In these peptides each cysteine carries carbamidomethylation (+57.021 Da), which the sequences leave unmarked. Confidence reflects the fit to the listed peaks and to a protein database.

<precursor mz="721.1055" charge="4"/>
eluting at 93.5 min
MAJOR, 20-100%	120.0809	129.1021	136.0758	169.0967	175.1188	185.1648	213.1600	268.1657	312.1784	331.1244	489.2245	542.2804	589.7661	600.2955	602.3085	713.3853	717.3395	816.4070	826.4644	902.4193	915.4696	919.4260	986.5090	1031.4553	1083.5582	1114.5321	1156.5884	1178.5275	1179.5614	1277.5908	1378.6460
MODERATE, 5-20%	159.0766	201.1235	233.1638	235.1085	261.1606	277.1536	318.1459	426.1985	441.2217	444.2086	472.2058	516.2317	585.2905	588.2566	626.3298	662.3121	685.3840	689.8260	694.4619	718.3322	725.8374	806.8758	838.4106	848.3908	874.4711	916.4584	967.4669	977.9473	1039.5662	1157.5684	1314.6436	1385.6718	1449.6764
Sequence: KIGEGDLLTGGDLYATVFENSLM(+15.99)EHR
P(correct): 0.99
Other contenders: none
Matched intensity: 53%
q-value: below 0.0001
Measured neutral mass: 2880.393 Da
Stretches of unproven order: K1-D6, G10-D12, N20-L22
Explained peaks:
mz,ion
175.12,y1
312.18,y2
441.22,y3
588.26,y4
902.42,y7
1031.46,y8
516.23,y8^2
1178.53,y9
589.77,y9^2
1277.59,y10
1378.65,y11
689.83,y11^2
1449.68,y12
806.88,y13^2
977.95,y17^2
600.30,b6
713.39,b7
826.46,b8
1156.59,b12
967.47,y8-64
1114.53,y9-64
1314.64,y11-64
626.33,b13-18^2
685.38,a7
159.08,int. TG
201.12,int. TV
235.11,int. YA
277.15,int. LY
331.12,int. ENS
444.21,int. ENSL
120.08,imm. F
136.08,imm. Y

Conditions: The material is from Solanum lycopersicum. Recorded for this sample: strain: Micro-Tom; material: stamens from 10 mm floral buds. Digestion was done with trypsin. Spectrometer: Q Exactive.